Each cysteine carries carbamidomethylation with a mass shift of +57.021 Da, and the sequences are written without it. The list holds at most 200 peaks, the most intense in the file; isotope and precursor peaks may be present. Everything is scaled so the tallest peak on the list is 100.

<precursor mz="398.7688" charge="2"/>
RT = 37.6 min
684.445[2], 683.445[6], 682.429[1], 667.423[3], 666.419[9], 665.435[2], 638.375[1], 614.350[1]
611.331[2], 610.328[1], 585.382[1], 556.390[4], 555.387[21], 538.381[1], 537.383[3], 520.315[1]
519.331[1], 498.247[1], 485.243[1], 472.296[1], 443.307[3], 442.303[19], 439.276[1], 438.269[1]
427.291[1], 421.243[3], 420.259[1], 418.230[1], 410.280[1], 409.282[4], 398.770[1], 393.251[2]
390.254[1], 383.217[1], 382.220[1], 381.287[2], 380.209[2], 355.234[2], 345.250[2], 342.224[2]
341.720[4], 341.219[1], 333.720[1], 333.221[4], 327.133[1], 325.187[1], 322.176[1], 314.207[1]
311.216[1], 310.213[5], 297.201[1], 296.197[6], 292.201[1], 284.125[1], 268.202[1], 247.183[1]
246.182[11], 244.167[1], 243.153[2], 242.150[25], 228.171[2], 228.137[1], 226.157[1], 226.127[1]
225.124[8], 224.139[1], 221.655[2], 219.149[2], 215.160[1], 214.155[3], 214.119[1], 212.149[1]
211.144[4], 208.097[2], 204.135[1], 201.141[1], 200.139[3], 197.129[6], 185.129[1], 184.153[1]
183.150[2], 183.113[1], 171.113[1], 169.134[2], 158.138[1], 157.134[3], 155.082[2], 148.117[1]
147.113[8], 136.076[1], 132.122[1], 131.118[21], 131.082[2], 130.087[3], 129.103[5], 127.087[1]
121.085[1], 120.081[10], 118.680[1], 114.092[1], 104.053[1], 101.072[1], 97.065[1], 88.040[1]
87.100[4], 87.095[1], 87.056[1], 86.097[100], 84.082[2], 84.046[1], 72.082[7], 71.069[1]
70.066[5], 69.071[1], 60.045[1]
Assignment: LQLPVVK
Chance of being right: 99%
Competing matches: none
Molecular formula: C38H69N9O9
Matched intensity: 75%
Backbone bonds with an ion: 6 of 6
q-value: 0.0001
Protein match: DNA polymerase I (polA, A0A6L9JLA7)
Residues: 595-601
Taxon: Photorhabdus laumondii
Precursor neutral mass: 795.523 Da
Order not shown by the fragments: none
Matched peaks: 70.066 [P immonium], 71.069 [P immonium isotope], 72.082 [V immonium], 84.046 [Q-NH3 immonium], 84.082 [K-NH3 immonium], 86.097 [L/I immonium], 87.100 [L/I immonium isotope], 101.072 [Q immonium], 129.103 [y1-H2O+], 130.087 [y1-NH3+], 147.113 [y1+], 148.117 [y1+ isotope], 169.134 [internal PV-CO], 183.150 [internal LP-CO], 184.153 [internal LP-CO isotope], 197.129 [internal PV], 211.144 [internal LP], 212.149 [internal LP isotope], 214.155 [a2+], 215.160 [a2+ isotope], 221.655 [y4++], 224.139 [b2-H2O+], 225.124 [b2-NH3+], 226.127 [b2-NH3+ isotope], 228.171 [y2-H2O+], 242.150 [b2+], 243.153 [b2+ isotope], 246.182 [y2+], 247.183 [y2+ isotope], 296.197 [internal PVV], 297.201 [internal PVV isotope], 310.213 [internal LPV], 311.216 [internal LPV isotope], 345.250 [y3+], 355.234 [b3+], 390.254 [prec-NH3++], 398.770 [prec++], 409.282 [internal LPVV], 410.280 [internal LPVV isotope], 438.269 [internal QLPV], 439.276 [internal QLPV isotope], 442.303 [y4+], 443.307 [y4+ isotope], 555.387 [y5+], 556.390 [y5+ isotope], 666.419 [y6-NH3+], 667.423 [y6-NH3+ isotope], 683.445 [y6+], 684.445 [y6+ isotope]

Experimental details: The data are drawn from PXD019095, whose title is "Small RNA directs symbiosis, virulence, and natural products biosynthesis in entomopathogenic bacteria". Organism: Photorhabdus laumondii. Proteins were subjected to digestion with trypsin. Mass spectrometer used: Q Exactive.